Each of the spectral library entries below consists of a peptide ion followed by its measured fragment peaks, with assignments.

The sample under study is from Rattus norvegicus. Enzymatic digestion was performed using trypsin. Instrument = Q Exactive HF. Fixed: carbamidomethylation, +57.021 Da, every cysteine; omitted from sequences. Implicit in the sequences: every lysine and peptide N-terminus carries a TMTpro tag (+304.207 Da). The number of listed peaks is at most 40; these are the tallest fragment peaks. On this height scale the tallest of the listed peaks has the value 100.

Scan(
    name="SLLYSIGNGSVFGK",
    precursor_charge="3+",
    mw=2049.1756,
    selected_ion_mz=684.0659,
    mass=np.array([120.08, 136.08, 172.07, 173.13, 224.07, 229.09, 230.17, 233.09, 233.18, 241.09, 280.10, 281.09, 298.11, 305.21, 392.25, 451.32, 477.34, 505.33, 508.34, 590.42, 618.41, 655.41, 753.48, 754.48, 781.48, 840.52, 841.51, 850.50, 868.51, 898.53, 935.59, 953.60, 963.58, 981.59, 1038.62, 1069.60, 1209.68, 1260.69, 1261.68, 1278.70]),
    rel=np.array([13, 21, 5, 4, 3, 4, 4, 5, 3, 5, 3, 7, 3, 4, 7, 13, 3, 26, 63, 5, 69, 100, 5, 19, 54, 4, 7, 59, 67, 5, 6, 4, 19, 12, 15, 4, 17, 4, 5, 10]),
    ion=["F immonium", "Y immonium", "int GN", "", "", "int GNG", "", "", "", "", "", "", "", "cleaved tag", "b1", "y1", "a2", "b2", "y2", "a3", "b3", "y3", "a4", "y4", "b4", "a5", "y5", "b5-H2O", "b5", "y6", "", "a6", "b6-H2O", "b6", "b7", "y8", "b9", "", "", "b10-H2O"]
)
Certainty: 99%

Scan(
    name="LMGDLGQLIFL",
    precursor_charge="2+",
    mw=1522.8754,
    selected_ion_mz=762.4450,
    mass=np.array([120.08, 136.08, 184.07, 186.09, 198.08, 230.17, 232.18, 233.17, 233.18, 248.19, 250.20, 251.20, 279.17, 299.17, 305.21, 317.17, 347.25, 348.26, 361.20, 366.27, 370.24, 417.74, 418.30, 428.22, 446.23, 451.32, 501.27, 549.34, 566.82, 606.36, 720.39, 721.39, 831.46, 834.47, 891.49, 908.52, 991.55, 1019.55, 1104.64, 1132.64]),
    rel=np.array([12, 4, 2, 4, 2, 4, 2, 3, 3, 10, 3, 7, 4, 2, 4, 3, 2, 100, 3, 17, 5, 5, 6, 3, 10, 5, 2, 3, 2, 1, 1, 40, 2, 11, 10, 3, 4, 28, 2, 7]),
    ion=["F immonium", "", "", "", "", "", "", "", "", "", "", "", "y2", "int LGQ", "cleaved tag", "", "", "", "", "", "", "", "b1", "", "", "", "", "b2", "", "b3", "", "b4", "", "b5", "b6", "", "a7", "b7", "a8", "b8"]
)
Certainty: 99%